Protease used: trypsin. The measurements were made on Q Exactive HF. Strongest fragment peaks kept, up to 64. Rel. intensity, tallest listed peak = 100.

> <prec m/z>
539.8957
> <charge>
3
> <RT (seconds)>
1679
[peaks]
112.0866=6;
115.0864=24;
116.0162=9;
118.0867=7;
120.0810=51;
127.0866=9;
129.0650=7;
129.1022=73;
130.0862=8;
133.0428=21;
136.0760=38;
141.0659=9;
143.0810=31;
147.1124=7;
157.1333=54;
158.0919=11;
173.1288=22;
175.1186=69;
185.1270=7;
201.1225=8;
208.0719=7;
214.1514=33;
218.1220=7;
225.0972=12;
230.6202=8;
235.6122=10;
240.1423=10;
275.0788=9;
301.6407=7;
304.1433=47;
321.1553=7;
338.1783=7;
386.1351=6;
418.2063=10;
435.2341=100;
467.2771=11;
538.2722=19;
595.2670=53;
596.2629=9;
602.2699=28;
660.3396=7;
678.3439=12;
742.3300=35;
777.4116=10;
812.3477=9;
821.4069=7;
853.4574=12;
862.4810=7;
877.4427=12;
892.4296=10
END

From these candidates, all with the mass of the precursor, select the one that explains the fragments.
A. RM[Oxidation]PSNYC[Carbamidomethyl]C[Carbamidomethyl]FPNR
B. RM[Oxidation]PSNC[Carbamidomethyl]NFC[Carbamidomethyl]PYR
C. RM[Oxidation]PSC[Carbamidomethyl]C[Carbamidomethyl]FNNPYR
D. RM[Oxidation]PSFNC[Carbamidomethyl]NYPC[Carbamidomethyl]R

The answer is B.

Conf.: very high, 99%
Interpreted peaks: y(1) at 175.1186, y(2) at 338.1783, y(3) at 435.2341, y(3)++ at 218.1220, y(4) at 595.2670, y(5) at 742.3300, b(2) at 304.1433, b(5) at 602.2699, b(5)++ at 301.6407, y(1)-NH3 at 158.0919, y(2)-NH3 at 321.1553, y(3)-NH3 at 418.2063, b(4)-H2O++ at 235.6122, b(5)-CH4SO at 538.2722, b(7)-CH4SO at 812.3477, internal-NC[Carbamidomethyl] at 275.0788, imm(R-NH3) at 112.0866, imm(F) at 120.0810, imm(C(cam)) at 133.0428, imm(Y) at 136.0760